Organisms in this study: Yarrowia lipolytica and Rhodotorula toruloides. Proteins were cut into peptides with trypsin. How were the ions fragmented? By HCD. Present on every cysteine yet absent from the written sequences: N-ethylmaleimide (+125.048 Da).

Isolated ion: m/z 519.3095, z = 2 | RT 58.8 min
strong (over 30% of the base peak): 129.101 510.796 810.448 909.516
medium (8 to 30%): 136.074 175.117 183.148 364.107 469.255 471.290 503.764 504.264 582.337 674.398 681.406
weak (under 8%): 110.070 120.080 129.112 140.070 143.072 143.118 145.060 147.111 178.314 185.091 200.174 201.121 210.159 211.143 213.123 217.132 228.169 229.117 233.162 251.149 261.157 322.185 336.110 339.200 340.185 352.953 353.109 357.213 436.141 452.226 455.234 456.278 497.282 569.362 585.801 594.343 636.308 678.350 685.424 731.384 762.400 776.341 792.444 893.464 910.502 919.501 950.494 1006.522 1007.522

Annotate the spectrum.
y1 at 175.117 | y2 at 322.185 | y3 at 469.255 | y4 at 582.337 | y5 at 681.406 | y6 at 810.448 | y7 at 909.516 | b2 at 228.169 | b3 at 357.213 | b4 at 456.278 | b5 at 569.362 | y3-NH3 at 452.226 | y6-H2O at 792.444 | b2-H2O at 210.159 | b2-NH3 at 211.143 | b3-H2O at 339.200 | b3-NH3 at 340.185 | a2 at 200.174 | precursor-NH3++ at 510.796 | internal VE-CO at 201.121 | internal VE at 229.117 | internal IF-CO at 233.162 | internal IF at 261.157 | imm. F at 120.080 | imm. R at 129.112

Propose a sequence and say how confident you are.
1. KVEVIFFR, probability 99%

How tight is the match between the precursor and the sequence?
The m/z calculates to 519.3108, so the error is -2.4 ppm.

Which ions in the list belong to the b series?
b2, b3, b4 and b5.

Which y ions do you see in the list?
y1, y2, y3, y4, y5, y6 and y7.